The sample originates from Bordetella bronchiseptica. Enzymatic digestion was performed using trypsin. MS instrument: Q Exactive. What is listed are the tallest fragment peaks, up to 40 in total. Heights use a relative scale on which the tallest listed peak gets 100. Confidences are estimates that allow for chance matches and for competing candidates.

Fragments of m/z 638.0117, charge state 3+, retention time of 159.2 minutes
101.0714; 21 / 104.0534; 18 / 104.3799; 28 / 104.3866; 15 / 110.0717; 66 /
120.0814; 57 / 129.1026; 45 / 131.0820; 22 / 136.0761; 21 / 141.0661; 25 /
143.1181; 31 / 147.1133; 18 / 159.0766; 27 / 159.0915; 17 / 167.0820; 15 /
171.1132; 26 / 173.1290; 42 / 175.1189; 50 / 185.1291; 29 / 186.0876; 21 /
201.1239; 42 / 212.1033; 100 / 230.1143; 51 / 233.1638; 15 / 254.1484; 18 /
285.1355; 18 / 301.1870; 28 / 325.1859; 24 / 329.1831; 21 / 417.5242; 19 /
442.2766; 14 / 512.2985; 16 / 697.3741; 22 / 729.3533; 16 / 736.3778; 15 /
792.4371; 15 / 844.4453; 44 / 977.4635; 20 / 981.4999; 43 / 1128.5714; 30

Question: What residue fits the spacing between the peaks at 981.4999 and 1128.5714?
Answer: The gap amounts to 147.0715; the matching residue is phenylalanine (F) at residue mass 147.0684.

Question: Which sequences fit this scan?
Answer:
1. ASAVLAASIFHFGQHTVR (confidence 99%)

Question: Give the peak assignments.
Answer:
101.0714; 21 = immonium Q / 104.0534; 18 = none / 104.3799; 28 = none / 104.3866; 15 = none / 110.0717; 66 = immonium H /
120.0814; 57 = immonium F / 129.1026; 45 = none / 131.0820; 22 = a2 / 136.0761; 21 = none / 141.0661; 25 = b2-H2O /
143.1181; 31 = internal AV-CO / 147.1133; 18 = none / 159.0766; 27 = b2 / 159.0915; 17 = none / 167.0820; 15 = none /
171.1132; 26 = internal AV / 173.1290; 42 = internal SI-CO / 175.1189; 50 = y1 / 185.1291; 29 = internal LA / 186.0876; 21 = internal GQ /
201.1239; 42 = internal SI / 212.1033; 100 = b3-H2O / 230.1143; 51 = b3 / 233.1638; 15 = none / 254.1484; 18 = none /
285.1355; 18 = internal FH / 301.1870; 28 = a4 / 325.1859; 24 = none / 329.1831; 21 = b4 / 417.5242; 19 = none /
442.2766; 14 = none / 512.2985; 16 = y4 / 697.3741; 22 = y6 / 729.3533; 16 = none / 736.3778; 15 = none /
792.4371; 15 = y14^2+ / 844.4453; 44 = y7 / 977.4635; 20 = none / 981.4999; 43 = y8 / 1128.5714; 30 = y9

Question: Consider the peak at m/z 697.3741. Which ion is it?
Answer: m/z 697.3741: y6, the last 6 residues (GQHTVR), charge 1+.

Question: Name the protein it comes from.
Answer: Imidazole glycerol phosphate synthase subunit HisF (hisF, Q7WDX9), residues 236 to 253.

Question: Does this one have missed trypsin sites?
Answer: It has none.

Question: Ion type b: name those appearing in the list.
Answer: b2, b3 and b4.